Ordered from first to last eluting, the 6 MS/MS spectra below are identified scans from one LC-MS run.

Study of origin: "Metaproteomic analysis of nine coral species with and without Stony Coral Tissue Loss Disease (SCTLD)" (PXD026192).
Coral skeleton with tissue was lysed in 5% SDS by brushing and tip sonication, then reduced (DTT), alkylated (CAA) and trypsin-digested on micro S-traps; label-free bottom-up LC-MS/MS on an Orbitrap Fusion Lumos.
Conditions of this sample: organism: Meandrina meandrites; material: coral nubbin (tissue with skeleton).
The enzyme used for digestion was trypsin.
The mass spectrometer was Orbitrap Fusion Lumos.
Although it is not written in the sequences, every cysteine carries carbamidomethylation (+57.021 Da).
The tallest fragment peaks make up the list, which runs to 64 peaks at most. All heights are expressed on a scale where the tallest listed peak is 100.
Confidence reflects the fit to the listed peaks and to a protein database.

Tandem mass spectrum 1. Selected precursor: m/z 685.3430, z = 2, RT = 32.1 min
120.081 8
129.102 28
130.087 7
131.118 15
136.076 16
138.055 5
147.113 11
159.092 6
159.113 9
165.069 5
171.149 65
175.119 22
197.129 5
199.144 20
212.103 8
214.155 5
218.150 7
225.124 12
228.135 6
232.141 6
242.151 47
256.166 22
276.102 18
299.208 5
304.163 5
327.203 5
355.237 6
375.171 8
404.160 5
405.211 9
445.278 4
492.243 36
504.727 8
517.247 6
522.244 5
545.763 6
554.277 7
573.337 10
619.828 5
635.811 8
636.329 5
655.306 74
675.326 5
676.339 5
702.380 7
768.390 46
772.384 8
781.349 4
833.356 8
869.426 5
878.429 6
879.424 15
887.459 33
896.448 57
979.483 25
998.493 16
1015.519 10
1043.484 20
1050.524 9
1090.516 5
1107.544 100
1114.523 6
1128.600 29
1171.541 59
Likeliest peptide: VVGAM(+15.99)QLYSTER (near certain, 99%)
Modifications: oxidation on M5
Share of listed intensity explained: 69%
Bonds covered: 11 of 11
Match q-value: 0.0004
Observed mass: 1368.671 Da
Identified fragments: 136.076 -> imm(Y), 171.149 -> a(2), 175.119 -> y(1), 199.144 -> b(2), 214.155 -> int(QL-28), 228.135 -> int(VGA), 242.151 -> int(QL), 256.166 -> b(3), 276.102 -> int(M(+15.99)Q), 299.208 -> a(4), 304.163 -> y(2), 327.203 -> b(4), 375.171 -> int(VGAM(+15.99)), 404.160 -> int(GAM(+15.99)Q), 405.211 -> y(3), 492.243 -> y(4), 522.244 -> y(8)^2, 635.811 -> y(11)^2, 655.306 -> y(5), 676.339 -> precursor-18^2, 768.390 -> y(6), 879.424 -> y(7)-17, 896.448 -> y(7), 979.483 -> y(8)-64, 1043.484 -> y(8), 1050.524 -> y(9)-64, 1107.544 -> y(10)-64, 1114.523 -> y(9), 1171.541 -> y(10)

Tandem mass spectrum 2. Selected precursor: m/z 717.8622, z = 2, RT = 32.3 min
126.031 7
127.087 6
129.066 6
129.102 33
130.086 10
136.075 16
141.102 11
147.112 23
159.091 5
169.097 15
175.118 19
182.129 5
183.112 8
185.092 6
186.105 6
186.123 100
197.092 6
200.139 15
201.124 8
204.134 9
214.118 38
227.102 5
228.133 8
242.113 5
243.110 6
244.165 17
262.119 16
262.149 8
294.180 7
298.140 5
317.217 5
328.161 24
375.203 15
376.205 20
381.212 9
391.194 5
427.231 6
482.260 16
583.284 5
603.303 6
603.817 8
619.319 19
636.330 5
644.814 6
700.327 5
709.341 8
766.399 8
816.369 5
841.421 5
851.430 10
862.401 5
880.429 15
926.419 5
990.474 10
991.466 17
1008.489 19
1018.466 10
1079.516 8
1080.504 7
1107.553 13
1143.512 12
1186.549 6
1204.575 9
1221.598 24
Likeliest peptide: NVNVQNFHTSFK (near certain, 99%)
Modifications: none
Share of listed intensity explained: 58%
Bonds covered: 9 of 11
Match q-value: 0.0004
Observed mass: 1433.710 Da
Identified fragments: 129.102 -> y(1)-18, 130.086 -> y(1)-17, 147.112 -> y(1), 186.123 -> a(2), 197.092 -> b(2)-17, 200.139 -> int(VQ-28), 214.118 -> b(2), 228.133 -> int(VQ), 243.110 -> int(QN), 262.119 -> int(NF), 294.180 -> y(2), 328.161 -> b(3), 381.212 -> y(3), 427.231 -> b(4), 482.260 -> y(4), 619.319 -> y(5), 709.341 -> precursor-17^2, 880.429 -> y(7), 990.474 -> y(8)-18, 991.466 -> y(8)-17, 1008.489 -> y(8), 1107.553 -> y(9), 1204.575 -> y(10)-17, 1221.598 -> y(10)

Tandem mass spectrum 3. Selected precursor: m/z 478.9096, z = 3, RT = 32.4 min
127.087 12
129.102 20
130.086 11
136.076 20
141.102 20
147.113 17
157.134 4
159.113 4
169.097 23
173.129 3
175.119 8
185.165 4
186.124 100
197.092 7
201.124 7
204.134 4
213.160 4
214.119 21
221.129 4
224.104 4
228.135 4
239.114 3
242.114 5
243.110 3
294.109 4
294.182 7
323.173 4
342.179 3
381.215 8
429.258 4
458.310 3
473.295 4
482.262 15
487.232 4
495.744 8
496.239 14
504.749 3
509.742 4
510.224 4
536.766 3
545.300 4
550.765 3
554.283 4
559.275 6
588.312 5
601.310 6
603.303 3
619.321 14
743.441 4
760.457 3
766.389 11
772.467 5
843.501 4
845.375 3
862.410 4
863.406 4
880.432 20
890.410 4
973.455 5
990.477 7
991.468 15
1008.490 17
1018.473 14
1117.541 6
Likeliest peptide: NVNVQNFHTSFK (near certain, 99%)
Modifications: none
Share of listed intensity explained: 59%
Bonds covered: 10 of 11
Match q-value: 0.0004
Observed mass: 1433.707 Da
Identified fragments: 129.102 -> y(1)-18, 130.086 -> y(1)-17, 147.113 -> y(1), 186.124 -> a(2), 197.092 -> b(2)-17, 214.119 -> b(2), 228.135 -> int(VQ), 239.114 -> int(HT), 243.110 -> int(QN), 294.182 -> y(2), 342.179 -> int(NVQ), 381.215 -> y(3), 482.262 -> y(4), 495.744 -> y(8)-18^2, 496.239 -> y(8)-17^2, 504.749 -> y(8)^2, 554.283 -> y(9)^2, 601.310 -> y(5)-18, 619.321 -> y(5), 766.389 -> y(6), 863.406 -> y(7)-17, 880.432 -> y(7), 990.477 -> y(8)-18, 991.468 -> y(8)-17, 1008.490 -> y(8)

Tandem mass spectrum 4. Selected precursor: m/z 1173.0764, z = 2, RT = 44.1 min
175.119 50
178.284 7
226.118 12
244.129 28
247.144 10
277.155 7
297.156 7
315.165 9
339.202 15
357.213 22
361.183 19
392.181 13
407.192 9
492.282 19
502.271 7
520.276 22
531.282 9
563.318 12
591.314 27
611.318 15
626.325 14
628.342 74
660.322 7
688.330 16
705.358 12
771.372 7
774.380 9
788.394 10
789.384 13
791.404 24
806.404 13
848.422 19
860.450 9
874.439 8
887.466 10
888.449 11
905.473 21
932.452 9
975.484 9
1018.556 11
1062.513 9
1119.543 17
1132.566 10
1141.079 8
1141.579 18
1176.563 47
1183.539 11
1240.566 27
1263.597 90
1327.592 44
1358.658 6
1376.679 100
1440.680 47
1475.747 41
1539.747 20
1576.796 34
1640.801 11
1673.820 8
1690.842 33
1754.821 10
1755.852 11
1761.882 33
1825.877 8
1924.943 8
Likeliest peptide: KDLYANTVLSGGSTM(+15.99)YPGIADR (near certain, 99%)
Modifications: oxidation on M15
Share of listed intensity explained: 88%
Bonds covered: 14 of 21
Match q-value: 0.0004
Observed mass: 2344.138 Da
Identified fragments: 175.119 -> y(1), 226.118 -> b(2)-18, 244.129 -> b(2), 277.155 -> int(LY), 297.156 -> int(NTV-18), 315.165 -> int(NTV), 339.202 -> b(3)-18, 357.213 -> b(3), 361.183 -> y(3), 392.181 -> int(DLY), 492.282 -> a(4), 502.271 -> b(4)-18, 520.276 -> b(4), 563.318 -> a(5), 591.314 -> b(5), 611.318 -> y(6)-17, 628.342 -> y(6), 688.330 -> b(6)-17, 705.358 -> b(6), 774.380 -> y(7)-17, 788.394 -> b(7)-18, 789.384 -> b(7)-17, 791.404 -> y(7), 806.404 -> b(7), 874.439 -> y(8)-64, 887.466 -> b(8)-18, 888.449 -> b(8)-17, 905.473 -> b(8), 975.484 -> y(9)-64, 1018.556 -> b(9), 1119.543 -> y(11)-64, 1141.079 -> precursor-64^2, 1141.579 -> precursor-64^2 isotope, 1176.563 -> y(12)-64, 1183.539 -> y(11), 1240.566 -> y(12), 1263.597 -> y(13)-64, 1327.592 -> y(13), 1376.679 -> y(14)-64, 1440.680 -> y(14), 1475.747 -> y(15)-64, 1539.747 -> y(15), 1576.796 -> y(16)-64, 1640.801 -> y(16), 1690.842 -> y(17)-64, 1761.882 -> y(18)-64, 1825.877 -> y(18), 1924.943 -> y(19)-64

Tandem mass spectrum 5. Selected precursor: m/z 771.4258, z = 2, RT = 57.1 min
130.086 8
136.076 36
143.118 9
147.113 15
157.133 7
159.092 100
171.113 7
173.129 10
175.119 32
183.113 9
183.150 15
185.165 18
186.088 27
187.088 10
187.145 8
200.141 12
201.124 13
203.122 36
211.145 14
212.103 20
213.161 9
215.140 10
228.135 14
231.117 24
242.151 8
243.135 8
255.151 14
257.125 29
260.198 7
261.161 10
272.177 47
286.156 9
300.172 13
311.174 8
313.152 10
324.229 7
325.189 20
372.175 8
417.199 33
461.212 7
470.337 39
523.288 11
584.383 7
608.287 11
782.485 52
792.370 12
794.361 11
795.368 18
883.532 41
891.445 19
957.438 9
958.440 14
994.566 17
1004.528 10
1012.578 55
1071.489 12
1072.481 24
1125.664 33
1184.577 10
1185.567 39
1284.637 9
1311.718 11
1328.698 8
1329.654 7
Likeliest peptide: MVWIETPTNPLLK (near certain, 99%)
Modifications: none
Share of listed intensity explained: 55%
Bonds covered: 9 of 12
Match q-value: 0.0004
Observed mass: 1540.837 Da
Identified fragments: 130.086 -> y(1)-17, 147.113 -> y(1), 159.092 -> imm(W), 183.150 -> int(PL-28), 203.122 -> a(2), 211.145 -> int(PL), 212.103 -> int(NP), 215.140 -> int(IE-28), 231.117 -> b(2), 243.135 -> int(IE), 260.198 -> y(2), 272.177 -> int(WI-28), 286.156 -> int(VW), 300.172 -> int(WI), 313.152 -> int(PTN), 324.229 -> int(PLL), 325.189 -> int(NPL), 417.199 -> b(3), 470.337 -> y(4), 523.288 -> int(PTNPL), 584.383 -> y(5), 782.485 -> y(7), 883.532 -> y(8), 994.566 -> y(9)-18, 1012.578 -> y(9), 1125.664 -> y(10)

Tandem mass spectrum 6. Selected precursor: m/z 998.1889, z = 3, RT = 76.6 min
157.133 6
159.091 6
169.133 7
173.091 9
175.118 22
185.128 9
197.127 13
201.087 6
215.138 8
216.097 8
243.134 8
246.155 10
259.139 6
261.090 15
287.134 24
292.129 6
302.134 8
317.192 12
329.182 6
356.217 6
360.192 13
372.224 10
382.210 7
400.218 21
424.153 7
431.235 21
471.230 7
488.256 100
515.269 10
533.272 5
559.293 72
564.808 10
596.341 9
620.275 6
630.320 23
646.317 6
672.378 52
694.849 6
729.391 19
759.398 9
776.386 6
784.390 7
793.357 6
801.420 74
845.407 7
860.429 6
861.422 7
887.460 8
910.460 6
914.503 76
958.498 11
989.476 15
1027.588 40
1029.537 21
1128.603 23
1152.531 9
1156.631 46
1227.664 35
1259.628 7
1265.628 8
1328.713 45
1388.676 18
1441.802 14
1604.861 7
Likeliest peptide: IASGAPVYQAAVMEYLTAEILELAGNAAR (near certain, 99%)
Modifications: none
Share of listed intensity explained: 86%
Bonds covered: 24 of 28
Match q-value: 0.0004
Observed mass: 2991.545 Da
Identified fragments: 157.133 -> a(2), 169.133 -> int(PV-28), 173.091 -> int(TA), 175.118 -> y(1), 185.128 -> b(2), 197.127 -> int(PV), 201.087 -> int(AE), 215.138 -> int(LT), 216.097 -> int(ASG), 243.134 -> int(EI), 246.155 -> y(2), 261.090 -> int(ME), 287.134 -> int(ASGA), 292.129 -> int(YQ), 302.134 -> int(TAE), 317.192 -> y(3), 329.182 -> b(4), 356.217 -> int(EIL), 360.192 -> int(PVY), 372.224 -> a(5), 382.210 -> b(5)-18, 400.218 -> b(5), 424.153 -> int(MEY), 431.235 -> y(4), 471.230 -> y(5)-17, 488.256 -> y(5), 559.293 -> y(6), 596.341 -> b(7), 630.320 -> int(PVYQAA), 672.378 -> y(7), 759.398 -> b(8), 784.390 -> y(8)-17, 801.420 -> y(8), 887.460 -> b(9), 914.503 -> y(9), 958.498 -> b(10), 1027.588 -> y(10), 1029.537 -> b(11), 1128.603 -> b(12), 1156.631 -> y(11), 1227.664 -> y(12), 1328.713 -> y(13), 1388.676 -> b(14), 1441.802 -> y(14), 1604.861 -> y(15)